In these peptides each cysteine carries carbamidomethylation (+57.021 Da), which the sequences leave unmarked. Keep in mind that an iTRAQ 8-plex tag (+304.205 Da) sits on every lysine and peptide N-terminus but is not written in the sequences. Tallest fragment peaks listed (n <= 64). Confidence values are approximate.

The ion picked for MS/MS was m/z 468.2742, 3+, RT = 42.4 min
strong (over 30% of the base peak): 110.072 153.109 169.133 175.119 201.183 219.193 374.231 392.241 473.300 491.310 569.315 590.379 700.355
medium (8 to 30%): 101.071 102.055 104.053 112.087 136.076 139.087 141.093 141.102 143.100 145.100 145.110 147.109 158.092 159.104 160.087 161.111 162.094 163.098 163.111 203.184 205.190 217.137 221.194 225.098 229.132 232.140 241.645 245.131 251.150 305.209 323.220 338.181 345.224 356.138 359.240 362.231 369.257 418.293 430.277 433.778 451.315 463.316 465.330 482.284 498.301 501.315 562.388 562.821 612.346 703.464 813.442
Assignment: SVVLMSHLGR
Certainty: 99%
Other contenders: none in contention
PTMs: only the fixed ones | Error: -4.4 ppm | Share of listed intensity explained: 52% | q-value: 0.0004 | From protein: Phosphoglycerate kinase 1 (PGK1, P00558) | Protein positions: 57-66 | Protein's organism: Homo sapiens | Neutral mass: 1401.801 Da | Residues the ladder does not order: none
Peak assignments:
- 104.053: immonium M
- 110.072: immonium H
- 112.087: immonium R-NH3
- 158.092: y1-NH3
- 175.119: y1
- 217.137: int(LM-CO)
- 225.098: int(SH)
- 232.140: y2
- 241.645: y4++
- 245.131: int(LM)
- 251.150: int(HL)
- 338.181: int(SHL)
- 345.224: y3
- 356.138: int(MSH)
- 392.241: b1
- 463.316: a2
- 473.300: b2-H2O
- 482.284: y4
- 491.310: b2
- 562.388: a3
- 569.315: y5
- 590.379: b3
- 700.355: y6
- 703.464: b4
- 813.442: y7

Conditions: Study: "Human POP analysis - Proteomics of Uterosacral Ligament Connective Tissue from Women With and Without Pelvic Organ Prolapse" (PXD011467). The sample was taken from Homo sapiens. Conditions of this sample: material: uterosacral ligament connective tissue. Proteolysis: trypsin. Mass spectrometer: Q Exactive.